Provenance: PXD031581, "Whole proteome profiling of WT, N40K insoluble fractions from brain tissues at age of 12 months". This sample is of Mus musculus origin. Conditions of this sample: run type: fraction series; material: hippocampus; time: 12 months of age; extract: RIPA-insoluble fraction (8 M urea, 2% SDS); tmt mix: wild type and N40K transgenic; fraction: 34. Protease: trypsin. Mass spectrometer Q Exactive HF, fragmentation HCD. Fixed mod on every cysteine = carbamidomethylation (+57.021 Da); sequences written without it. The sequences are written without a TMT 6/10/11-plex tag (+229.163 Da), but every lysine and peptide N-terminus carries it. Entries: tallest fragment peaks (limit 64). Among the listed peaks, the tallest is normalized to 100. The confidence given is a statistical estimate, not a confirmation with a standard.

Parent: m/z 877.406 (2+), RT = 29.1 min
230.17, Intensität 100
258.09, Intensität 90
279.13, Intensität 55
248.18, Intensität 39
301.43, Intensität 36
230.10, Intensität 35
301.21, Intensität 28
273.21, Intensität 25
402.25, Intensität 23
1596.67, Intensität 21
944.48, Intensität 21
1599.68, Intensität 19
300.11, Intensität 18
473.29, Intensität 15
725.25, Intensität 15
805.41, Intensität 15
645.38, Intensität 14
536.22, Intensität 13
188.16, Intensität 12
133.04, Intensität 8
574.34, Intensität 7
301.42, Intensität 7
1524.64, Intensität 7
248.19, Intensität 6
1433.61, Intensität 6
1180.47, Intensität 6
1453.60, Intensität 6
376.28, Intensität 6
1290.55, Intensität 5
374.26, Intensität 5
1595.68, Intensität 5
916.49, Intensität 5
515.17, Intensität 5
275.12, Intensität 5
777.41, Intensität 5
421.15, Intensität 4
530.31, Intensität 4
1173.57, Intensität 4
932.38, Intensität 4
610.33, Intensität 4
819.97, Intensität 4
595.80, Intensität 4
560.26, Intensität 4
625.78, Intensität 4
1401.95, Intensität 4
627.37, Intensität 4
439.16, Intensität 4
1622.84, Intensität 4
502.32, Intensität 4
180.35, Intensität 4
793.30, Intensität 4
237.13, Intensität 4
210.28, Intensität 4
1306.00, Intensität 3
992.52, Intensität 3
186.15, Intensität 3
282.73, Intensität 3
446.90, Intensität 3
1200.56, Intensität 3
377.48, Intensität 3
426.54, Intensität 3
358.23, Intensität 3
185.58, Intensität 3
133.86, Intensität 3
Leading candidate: ATATACRPCPCPY
Conf.: confident, 99%
Theoretical neutral mass: 1752.7949 Da
Cleavages seen: 10 of 12
From protein: Basement membrane-specific heparan sulfate proteoglycan core protein (Hspg2, Q05793)
Position in protein: 806-818
Neutral mass: 1752.797 Da
Termini: one end was not made by the enzyme
Residues whose order the peaks leave open: P8-C9, P12-Y13
Ions assigned:
mz,ion
133.04,immonium C(cam)
230.17,intact tag
273.21,a(1)
279.13,y(2)
301.21,b(1)
374.26,a(2)
402.25,b(2)
421.15,y(3)-H2O
439.16,y(3)
473.29,b(3)
515.17,internal PCPC
536.22,y(4)
574.34,b(4)
627.37,b(5)-H2O
645.38,b(5)
777.41,a(6)
793.30,y(6)
805.41,b(6)
932.38,y(7)-NH3
944.48,b(7)-NH3
1180.47,y(9)
1453.60,y(12)